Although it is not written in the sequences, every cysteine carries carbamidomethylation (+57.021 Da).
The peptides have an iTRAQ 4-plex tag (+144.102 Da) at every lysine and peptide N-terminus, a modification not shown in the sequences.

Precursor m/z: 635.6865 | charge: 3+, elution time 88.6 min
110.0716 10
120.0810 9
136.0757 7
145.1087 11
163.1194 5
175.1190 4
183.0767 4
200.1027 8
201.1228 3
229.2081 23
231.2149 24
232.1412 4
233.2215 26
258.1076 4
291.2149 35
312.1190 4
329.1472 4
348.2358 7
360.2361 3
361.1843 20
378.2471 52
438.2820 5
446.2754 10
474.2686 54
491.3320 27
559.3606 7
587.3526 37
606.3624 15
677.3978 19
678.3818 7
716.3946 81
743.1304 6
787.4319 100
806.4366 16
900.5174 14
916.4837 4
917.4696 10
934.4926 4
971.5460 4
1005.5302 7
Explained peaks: b6+ (787.4319); b5+ (716.3946); b3+ (474.2686); y2+ (378.2471); b4+ (587.3526); y1+ (291.2149); y3+ (491.3320); b2+ (361.1843); y5+ (677.3978); y6+ (806.4366); y4+ (606.3624); b7+ (900.5174); cleaved tag (145.1087); y7-NH3+ (917.4696); a3+ (446.2754); internal AQ (200.1027); a4+ (559.3606); y8+ (1005.5302); b8+ (971.5460); y7+ (934.4926); internal QE (258.1076); b1+ (232.1412); y7-H2O+ (916.4837); internal AQE (329.1472); internal IS (201.1228); y2-H2O+ (360.2361)
Proposed sequence: SELIEAIAQEADISK (0.99)
Formula: C77[13C]6H141N19[15N]2O29
Error: +1.6 ppm
Backbone bonds with an ion: 14 of 14
Neutral mass: 1904.038 Da

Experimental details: Derived from Neisseria gonorrhoeae. The sample: material: cells; medium: GC agar; time: 20 h growth; extract: whole-cell lysate, tryptic peptides; itraq channels: reference strain ATCC 49226 (114) and three cephalosporin-resistant clinical isolates (115, 116, 117). Peptides were produced with trypsin as the protease. Instrument = Q Exactive.